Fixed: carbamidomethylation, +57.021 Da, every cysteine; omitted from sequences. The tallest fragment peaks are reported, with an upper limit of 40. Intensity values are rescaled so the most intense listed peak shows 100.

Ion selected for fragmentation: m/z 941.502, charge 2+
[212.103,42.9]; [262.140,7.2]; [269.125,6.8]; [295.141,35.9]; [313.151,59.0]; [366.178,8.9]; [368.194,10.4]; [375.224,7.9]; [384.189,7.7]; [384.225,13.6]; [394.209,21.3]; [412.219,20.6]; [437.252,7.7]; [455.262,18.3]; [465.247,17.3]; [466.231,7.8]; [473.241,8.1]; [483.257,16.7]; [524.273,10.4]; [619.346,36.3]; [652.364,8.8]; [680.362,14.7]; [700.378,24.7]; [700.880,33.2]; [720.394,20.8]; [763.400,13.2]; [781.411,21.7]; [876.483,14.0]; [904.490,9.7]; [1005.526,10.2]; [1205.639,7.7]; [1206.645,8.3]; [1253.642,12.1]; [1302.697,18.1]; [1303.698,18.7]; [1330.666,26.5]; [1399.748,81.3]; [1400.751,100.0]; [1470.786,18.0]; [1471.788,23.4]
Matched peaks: 262.140: y2 +DK, 375.224: y3 +L, 619.346: y5 +PF, 720.394: y6 +T, 876.483: y8 +GV, 1005.526: y9 +E, 1205.639: y11 +SI, 1302.697: y12 +P, 1399.748: y13 +P, 700.378: y13²⁺, 1470.786: y14 +A, 212.103: b2 +PN, 313.151: b3 +T, 412.219: b4 +V, 483.257: b5 +A, 295.141: b3-H2O, 394.209: b4-H2O, 465.247: b5-H2O, 466.231: b5-NH3, 384.225: a4, 455.262: a5, 473.241: internal-PFLD, 524.273: internal-PPSIE, 700.880: y13²⁺+i, 1206.645: y11+i, 1303.698: y12+i, 1400.751: y13+i, 1471.788: y14+i
Best hit: PNTVAPPSIEGVTPFLDK
Confidence: very strong, 99%
Chemical formula: C86H136N20O27; Explained intensity: 83%; Peptide ends: one end was not made by the enzyme; Order not fixed by the main ion series: P1-N2, S8-I9, G11-V12, P14-F15, D17-K18

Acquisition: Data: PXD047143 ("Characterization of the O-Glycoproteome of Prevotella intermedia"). Sampled organism(s): Prevotella intermedia ATCC 25611 = DSM 20706. Experimental condition: strain: ATCC 25611. The protease here was trypsin. Source instrument: Orbitrap Fusion Lumos.